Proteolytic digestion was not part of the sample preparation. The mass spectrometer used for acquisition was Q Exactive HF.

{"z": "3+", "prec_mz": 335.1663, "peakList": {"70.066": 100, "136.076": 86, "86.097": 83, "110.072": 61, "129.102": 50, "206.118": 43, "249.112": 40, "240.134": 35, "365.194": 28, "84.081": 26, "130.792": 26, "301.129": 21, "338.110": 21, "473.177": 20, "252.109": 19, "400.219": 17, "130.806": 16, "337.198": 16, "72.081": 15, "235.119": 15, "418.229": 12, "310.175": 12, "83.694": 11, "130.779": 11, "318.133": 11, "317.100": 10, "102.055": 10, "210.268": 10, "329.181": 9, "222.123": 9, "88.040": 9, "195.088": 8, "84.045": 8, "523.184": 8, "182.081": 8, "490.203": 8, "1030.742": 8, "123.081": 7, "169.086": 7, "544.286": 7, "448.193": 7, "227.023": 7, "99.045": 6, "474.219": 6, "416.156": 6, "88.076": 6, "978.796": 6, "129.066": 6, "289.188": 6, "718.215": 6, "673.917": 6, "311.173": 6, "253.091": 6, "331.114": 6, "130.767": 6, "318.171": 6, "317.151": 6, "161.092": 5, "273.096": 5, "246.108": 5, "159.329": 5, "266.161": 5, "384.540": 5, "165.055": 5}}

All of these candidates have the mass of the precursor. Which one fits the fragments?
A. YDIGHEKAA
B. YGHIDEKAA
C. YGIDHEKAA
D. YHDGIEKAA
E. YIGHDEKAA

Answer: D
b and y ions matched in the spectrum: 3 for A, 3 for B, 3 for C, 7 for D and 3 for E.

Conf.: high
Ions assigned: 161.092: y2; 289.188: y3; 418.229: y4; 266.161: y5 2+; 301.129: b2; 416.156: b3; 473.177: b4; 400.219: y4-H2O; 311.173: int EKA-H2O; 329.181: int EKA; 84.045: Imm-E-H2O; 84.081: Imm-K-NH3; 86.097: Imm-L/I; 88.040: Imm-D; 102.055: Imm-E; 110.072: Imm-H; 136.076: Imm-Y